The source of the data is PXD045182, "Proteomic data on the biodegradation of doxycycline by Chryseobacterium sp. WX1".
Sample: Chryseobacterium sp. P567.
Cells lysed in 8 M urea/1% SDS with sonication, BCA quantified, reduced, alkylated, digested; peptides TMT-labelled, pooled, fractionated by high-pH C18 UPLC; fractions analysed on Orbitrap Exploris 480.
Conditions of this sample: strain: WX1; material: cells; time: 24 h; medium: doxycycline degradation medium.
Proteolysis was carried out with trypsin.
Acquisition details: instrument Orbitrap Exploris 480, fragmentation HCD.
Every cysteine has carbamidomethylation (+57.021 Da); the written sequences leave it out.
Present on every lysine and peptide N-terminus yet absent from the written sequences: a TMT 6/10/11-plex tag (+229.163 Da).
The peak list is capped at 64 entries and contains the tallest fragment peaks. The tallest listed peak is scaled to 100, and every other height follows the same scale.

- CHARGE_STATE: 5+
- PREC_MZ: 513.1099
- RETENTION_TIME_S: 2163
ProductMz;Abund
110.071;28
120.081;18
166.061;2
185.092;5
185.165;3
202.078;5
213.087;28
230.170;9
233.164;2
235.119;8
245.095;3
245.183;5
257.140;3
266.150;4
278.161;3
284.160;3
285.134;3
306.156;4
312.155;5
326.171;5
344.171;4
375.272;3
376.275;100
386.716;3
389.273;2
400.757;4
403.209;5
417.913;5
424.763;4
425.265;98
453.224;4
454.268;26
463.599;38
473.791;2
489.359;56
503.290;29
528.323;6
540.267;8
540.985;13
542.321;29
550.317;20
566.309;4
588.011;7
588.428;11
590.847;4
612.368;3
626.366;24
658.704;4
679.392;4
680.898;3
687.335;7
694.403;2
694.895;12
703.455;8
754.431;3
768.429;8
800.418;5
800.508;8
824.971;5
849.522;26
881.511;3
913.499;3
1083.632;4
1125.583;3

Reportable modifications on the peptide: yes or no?
No, there is none to report.

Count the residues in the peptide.
It has 16 residues.

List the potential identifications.
KFDPHPAHFILPDVIK (0.99)

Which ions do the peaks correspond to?
376.275 -> y1+, 489.359 -> y2+, 245.183 -> y2++, 588.428 -> y3+, 703.455 -> y4+, 800.508 -> y5+, 400.757 -> y5++, 849.522 -> b3+, 425.265 -> b3++, 473.791 -> b4++, 1083.632 -> b5+, 542.321 -> b5++, 590.847 -> b6++, 626.366 -> b7++, 417.913 -> b7+++, 694.895 -> b8++, 463.599 -> b8+++, 768.429 -> b9++, 824.971 -> b10++, 550.317 -> b10+++, 881.511 -> b11++, 588.011 -> b11+++, 658.704 -> b13+++, 185.092 -> internal DP-CO, 213.087 -> internal DP, 235.119 -> internal PH, 257.140 -> internal HF-CO, 285.134 -> internal HF, 306.156 -> internal HPA, 312.155 -> internal PDV, 326.171 -> internal LPD, 403.209 -> internal PHPA, 453.224 -> internal PAHF, 540.267 -> internal PHPAH, 566.309 -> internal PAHFI, 679.392 -> internal PAHFIL, 687.335 -> internal PHPAHF, 110.071 -> immonium H, 120.081 -> immonium F, 230.170 -> tag ion

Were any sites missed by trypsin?
The peptide has 1, after K1.

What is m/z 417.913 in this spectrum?
You are looking at b7+++ at m/z 417.913, which corresponds to the first 7 residues (KFDPHPA), charge 3+.